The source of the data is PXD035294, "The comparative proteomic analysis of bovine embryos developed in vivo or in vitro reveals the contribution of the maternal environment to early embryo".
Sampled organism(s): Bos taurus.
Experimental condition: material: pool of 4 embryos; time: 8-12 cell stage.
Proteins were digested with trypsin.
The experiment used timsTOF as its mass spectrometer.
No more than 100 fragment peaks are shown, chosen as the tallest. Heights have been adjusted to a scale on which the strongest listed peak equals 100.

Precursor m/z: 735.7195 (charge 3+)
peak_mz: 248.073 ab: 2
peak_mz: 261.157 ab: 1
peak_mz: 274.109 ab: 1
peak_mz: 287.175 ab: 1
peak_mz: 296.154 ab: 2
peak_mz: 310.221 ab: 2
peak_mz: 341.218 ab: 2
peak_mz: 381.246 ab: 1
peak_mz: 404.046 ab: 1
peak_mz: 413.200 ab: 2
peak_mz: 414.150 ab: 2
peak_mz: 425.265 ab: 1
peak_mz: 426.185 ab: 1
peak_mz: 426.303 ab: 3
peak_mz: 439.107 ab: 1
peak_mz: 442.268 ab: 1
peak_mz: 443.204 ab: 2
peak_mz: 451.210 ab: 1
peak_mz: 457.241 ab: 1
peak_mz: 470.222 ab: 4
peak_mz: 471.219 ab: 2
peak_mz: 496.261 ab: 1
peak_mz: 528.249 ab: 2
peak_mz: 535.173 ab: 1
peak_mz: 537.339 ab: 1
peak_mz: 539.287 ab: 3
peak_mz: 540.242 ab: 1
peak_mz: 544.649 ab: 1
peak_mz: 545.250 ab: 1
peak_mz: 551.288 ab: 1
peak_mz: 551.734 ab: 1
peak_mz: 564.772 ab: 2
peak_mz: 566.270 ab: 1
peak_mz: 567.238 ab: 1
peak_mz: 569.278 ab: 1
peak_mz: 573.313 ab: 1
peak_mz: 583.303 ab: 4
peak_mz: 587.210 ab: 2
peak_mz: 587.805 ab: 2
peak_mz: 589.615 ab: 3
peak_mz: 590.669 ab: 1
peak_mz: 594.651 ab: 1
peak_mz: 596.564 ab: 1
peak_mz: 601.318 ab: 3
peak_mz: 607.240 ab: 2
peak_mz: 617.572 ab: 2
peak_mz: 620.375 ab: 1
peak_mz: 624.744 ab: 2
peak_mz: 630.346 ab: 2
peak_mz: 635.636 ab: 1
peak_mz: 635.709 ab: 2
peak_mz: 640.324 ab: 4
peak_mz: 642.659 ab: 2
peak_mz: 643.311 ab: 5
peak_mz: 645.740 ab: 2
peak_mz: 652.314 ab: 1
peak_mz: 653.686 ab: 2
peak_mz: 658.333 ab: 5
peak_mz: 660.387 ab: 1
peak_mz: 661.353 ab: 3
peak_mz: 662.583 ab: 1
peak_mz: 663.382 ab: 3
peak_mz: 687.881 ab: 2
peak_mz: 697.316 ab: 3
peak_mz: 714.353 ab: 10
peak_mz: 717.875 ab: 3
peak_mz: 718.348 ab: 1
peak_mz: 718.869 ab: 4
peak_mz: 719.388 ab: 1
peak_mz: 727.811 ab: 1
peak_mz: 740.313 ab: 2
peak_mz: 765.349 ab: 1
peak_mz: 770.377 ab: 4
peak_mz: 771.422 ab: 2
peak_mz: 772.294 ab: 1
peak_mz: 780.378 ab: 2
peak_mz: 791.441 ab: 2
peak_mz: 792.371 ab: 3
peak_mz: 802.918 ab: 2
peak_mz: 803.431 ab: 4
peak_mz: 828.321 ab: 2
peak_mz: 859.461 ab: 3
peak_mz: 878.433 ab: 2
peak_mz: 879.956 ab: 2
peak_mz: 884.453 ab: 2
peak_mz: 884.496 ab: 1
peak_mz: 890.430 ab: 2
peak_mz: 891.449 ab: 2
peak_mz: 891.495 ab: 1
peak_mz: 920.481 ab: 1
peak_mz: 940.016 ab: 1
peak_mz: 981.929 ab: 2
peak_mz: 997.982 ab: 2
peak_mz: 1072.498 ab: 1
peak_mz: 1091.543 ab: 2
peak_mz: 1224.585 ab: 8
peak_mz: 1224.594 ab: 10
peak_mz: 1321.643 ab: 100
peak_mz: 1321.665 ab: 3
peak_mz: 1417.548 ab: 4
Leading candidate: DLTTGLGILPPGGEAVATETHR, probability 0.90
Calculated mass: 2204.1437 Da; Cleavages seen: 9 of 21; Precursor neutral mass: 2204.137 Da
Identified fragments: {"GLGI internal": 341.218, "GILP internal": 381.246, "b4-H2O": 413.200, "b5-H2O": 470.222, "b6-H2O": 583.303, "b6": 601.318, "a7": 630.346, "b7-H2O": 640.324, "y5": 643.311, "y13-H2O^2": 652.314, "b7": 658.333, "y6-NH3": 697.316, "y6": 714.353, "y14^2": 717.875, "b8": 771.422, "y16^2": 802.918, "y17^2": 859.461, "y8": 884.453, "b9": 884.496, "y12": 1224.594, "y13": 1321.643}